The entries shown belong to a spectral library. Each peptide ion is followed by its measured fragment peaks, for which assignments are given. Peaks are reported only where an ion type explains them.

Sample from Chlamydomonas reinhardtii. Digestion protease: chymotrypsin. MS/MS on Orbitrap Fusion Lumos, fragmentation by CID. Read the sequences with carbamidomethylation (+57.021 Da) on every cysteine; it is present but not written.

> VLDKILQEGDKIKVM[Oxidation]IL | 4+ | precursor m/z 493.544
m/z 185.1646, intensità 8 [a2]
m/z 213.1595, intensità 6 [b2]
m/z 355.2695, intensità 8 [internal KIL]
m/z 477.5443, intensità 5 [precursor-CH4SO^4+]
m/z 477.7950, intensità 4 [precursor-CH4SO^4+ iso1]
m/z 516.8074, intensità 2 [y9^2+]
m/z 548.6634, intensità 3 [y14^3+]
m/z 549.3303, intensità 1 [y10-CH4SO^2+]
m/z 569.3674, intensità 1 [b5]
m/z 581.3318, intensità 8 [y10^2+]
m/z 587.0054, intensità 100 [y15^3+]
m/z 614.0246, intensità 24 [b16^3+]
m/z 624.6999, intensità 41 [y16^3+]
m/z 645.3605, intensità 3 [y11^2+]
Confidence: firm